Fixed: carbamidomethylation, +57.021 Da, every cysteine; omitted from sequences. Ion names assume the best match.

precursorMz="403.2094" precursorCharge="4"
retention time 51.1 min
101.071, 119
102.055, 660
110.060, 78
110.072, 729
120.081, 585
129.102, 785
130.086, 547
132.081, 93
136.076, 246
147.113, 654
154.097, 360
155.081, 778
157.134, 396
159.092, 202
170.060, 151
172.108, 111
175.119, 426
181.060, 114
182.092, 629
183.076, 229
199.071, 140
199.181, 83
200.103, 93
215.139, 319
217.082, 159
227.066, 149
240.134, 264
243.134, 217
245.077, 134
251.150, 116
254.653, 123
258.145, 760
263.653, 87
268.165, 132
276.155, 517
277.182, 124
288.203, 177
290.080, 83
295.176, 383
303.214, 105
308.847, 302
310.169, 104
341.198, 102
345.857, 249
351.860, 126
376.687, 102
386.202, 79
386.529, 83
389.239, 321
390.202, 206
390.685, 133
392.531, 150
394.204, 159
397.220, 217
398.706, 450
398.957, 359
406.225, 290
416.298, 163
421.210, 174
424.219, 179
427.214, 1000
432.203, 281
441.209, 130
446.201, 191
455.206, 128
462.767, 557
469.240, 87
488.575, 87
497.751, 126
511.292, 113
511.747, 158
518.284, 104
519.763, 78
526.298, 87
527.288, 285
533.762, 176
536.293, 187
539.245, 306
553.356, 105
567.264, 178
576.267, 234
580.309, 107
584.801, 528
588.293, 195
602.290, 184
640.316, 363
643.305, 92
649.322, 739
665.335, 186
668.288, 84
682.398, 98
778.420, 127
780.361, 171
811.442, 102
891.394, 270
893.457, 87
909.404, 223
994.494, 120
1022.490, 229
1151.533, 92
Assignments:
mz,ion
101.071,a1
102.055,imm(E)
110.072,imm(H)
129.102,y1-H2O
130.086,y1-NH3
147.113,y1
172.108,a2
182.092,b2-H2O
183.076,b2-NH3
200.103,b2
215.139,int(IE-CO)
217.082,int(ED-CO)
227.066,int(ED-H2O)
243.134,int(IE)
245.077,int(ED)
251.150,int(HI)
258.145,y2-H2O
263.653,y4++
276.155,y2
295.176,b3-H2O
308.847,y7+++
351.860,y8+++
389.239,y3
390.202,y9+++
397.220,y6-H2O++
398.706,prec-H2O++++
398.957,prec-NH3++++
406.225,y6++
424.219,b4-H2O
462.767,y7++
469.240,b8-H2O++
488.575,b12+++
518.284,y8-H2O++
526.298,y4
527.288,y8++
533.762,b9-H2O++
536.293,int(LREH)
539.245,b5-H2O
584.801,y9++
602.290,b10-H2O++
640.316,y10-H2O++
649.322,y10++
668.288,b6-H2O
811.442,y6
Proposed sequence: QAIEDELREHIEK (confidence 0.99)
Chemical formula: C68H112N20O25
Precursor error: -1.4 ppm
Share of listed intensity explained: 56%
Species: Homo sapiens
Measured neutral mass: 1608.808 Da

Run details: Sample source (organism): Homo sapiens. Recorded for this sample: material: bladder tissue; method: LC-MS/MS, Q Exactive HF. Peptides were produced with trypsin as the protease. Fragmentation = HCD.